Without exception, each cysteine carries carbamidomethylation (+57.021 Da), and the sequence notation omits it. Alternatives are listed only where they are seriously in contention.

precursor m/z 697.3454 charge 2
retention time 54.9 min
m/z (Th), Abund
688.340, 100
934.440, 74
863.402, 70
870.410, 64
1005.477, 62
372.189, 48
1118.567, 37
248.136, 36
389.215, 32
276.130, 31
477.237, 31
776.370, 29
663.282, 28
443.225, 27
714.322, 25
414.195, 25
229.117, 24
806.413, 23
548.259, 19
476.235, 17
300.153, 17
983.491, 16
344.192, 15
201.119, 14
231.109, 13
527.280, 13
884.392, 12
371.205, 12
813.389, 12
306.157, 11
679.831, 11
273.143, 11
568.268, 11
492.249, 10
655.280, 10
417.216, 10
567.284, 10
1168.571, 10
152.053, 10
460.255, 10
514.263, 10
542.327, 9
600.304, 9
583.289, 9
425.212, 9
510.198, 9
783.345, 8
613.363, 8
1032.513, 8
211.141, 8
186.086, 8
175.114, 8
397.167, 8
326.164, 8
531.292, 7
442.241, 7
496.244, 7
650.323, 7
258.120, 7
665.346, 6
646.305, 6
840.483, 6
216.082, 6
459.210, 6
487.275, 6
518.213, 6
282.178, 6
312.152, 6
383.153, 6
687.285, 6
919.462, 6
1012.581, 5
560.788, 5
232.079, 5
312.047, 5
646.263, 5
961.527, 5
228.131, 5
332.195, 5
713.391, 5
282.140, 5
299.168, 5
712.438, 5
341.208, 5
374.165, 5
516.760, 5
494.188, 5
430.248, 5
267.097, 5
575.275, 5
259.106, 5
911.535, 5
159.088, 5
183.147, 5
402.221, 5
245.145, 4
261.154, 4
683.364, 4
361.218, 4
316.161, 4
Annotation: 417.216 = y3, 548.259 = y4, 663.282 = y5, 776.370 = y6, 863.402 = y7, 934.440 = y8, 1005.477 = y9, 1118.567 = y10, 276.130 = b2, 389.215 = b3, 460.255 = b4, 531.292 = b5, 646.263 = y5-NH3, 459.210 = y8-NH3++, 258.120 = b2-H2O, 259.106 = b2-NH3, 371.205 = b3-H2O, 372.189 = b3-NH3, 442.241 = b4-H2O, 443.225 = b4-NH3, 514.263 = b5-NH3, 713.391 = b7-H2O, 248.136 = a2, 688.340 = precursor-H2O++, 229.117 = LD internal, 332.195 = FLA internal
Potential peptides:
* QFLAASLDMNQR | 99%
Mods: none
Molecular formula: C59H96N18O19S
Error: -4.1 ppm
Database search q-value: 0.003
Organism: Pseudomonas phage
Observed mass: 1392.676 Da

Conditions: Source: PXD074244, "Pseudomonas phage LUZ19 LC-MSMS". Derived from Pseudomonas phage LUZ19. Digestion enzyme: trypsin. Which instrument? impact II.